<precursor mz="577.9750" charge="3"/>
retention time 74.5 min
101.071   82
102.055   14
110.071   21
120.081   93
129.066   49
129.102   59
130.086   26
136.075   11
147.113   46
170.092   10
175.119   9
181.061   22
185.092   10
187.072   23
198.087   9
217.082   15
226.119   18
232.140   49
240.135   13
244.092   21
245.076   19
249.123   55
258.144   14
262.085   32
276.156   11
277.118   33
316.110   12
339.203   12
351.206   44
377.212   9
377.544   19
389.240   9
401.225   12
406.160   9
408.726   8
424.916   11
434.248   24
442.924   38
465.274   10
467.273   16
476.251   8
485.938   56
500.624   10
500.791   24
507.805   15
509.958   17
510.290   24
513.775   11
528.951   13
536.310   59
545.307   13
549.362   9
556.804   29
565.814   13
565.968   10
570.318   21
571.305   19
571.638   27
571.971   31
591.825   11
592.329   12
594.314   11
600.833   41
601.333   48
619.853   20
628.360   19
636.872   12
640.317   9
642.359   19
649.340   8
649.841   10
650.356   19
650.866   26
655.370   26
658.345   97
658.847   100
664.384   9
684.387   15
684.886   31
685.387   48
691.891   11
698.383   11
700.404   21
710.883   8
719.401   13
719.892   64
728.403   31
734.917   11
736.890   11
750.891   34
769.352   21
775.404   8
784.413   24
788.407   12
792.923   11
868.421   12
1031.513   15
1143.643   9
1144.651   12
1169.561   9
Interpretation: FEEAVIARDRALEGR [confident, 99%]
Modifications: none
Molecular formula: C74H122N24O24
Share of listed intensity explained: 32%
Cleavages seen: 8 of 14
Protein match: Trafficking protein particle complex subunit 5 (TRAPPC5, Q8IUR0)
Position in protein: 174-188
Neutral mass: 1730.903 Da
Assigned peaks: 175.119 = y1, 232.140 = y2, 545.307 = y5, 351.206 = y6^2+, 628.360 = y11^2+, 442.924 = y12^3+, 728.403 = y13^2+, 485.938 = y13^3+, 792.923 = y14^2+, 528.951 = y14^3+, 277.118 = b2, 406.160 = b3, 1031.513 = b9, 594.314 = b10^2+, 750.891 = b13^2+, 513.775 = y9-17^2+, 570.318 = y10-17^2+, 619.853 = y11-17^2+, 655.370 = y12-17^2+, 719.401 = y13-18^2+, 719.892 = y13-17^2+, 784.413 = y14-17^2+, 249.123 = a2, 571.971 = precursor-18^3+, 102.055 = immonium E, 120.081 = immonium F

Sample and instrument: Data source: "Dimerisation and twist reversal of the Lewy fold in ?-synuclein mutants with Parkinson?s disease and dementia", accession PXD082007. The sample material stems from Homo sapiens. The sample: material: brain; extract: sarkosyl-insoluble fraction; clinical group: Parkinson's disease; method: label-free LC-MS/MS, Q Exactive Plus. The proteins underwent trypsin digestion. Dissociation method: HCD.